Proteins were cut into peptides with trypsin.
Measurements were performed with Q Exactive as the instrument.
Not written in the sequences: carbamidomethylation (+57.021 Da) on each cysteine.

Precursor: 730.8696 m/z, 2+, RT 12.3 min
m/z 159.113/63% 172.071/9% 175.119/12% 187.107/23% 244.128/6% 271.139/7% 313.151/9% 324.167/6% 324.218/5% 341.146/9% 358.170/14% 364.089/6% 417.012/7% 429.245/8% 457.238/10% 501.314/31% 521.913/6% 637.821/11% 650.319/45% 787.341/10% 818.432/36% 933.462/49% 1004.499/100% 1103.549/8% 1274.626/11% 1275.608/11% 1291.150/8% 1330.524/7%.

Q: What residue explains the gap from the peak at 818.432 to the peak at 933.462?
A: Gap: 115.030 | Match: aspartate (D) | Residue mass: 115.027

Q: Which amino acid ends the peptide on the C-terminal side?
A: Arginine (R).

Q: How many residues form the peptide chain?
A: A total of 14 residues.

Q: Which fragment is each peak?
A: 175.12 y1+ | 501.31 y4+ | 818.43 y7+ | 933.46 y8+ | 1004.50 y9+ | 1274.63 y12+ | 637.82 y12++ | 187.11 b2+ | 244.13 b3+ | 358.17 b4+ | 457.24 b5+ | 341.15 b4-NH3+ | 159.11 a2+ | 429.25 a5+ | 172.07 internal GN | 271.14 internal VGN

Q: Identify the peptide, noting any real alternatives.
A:
1. SVGNVADSTEPTKR	high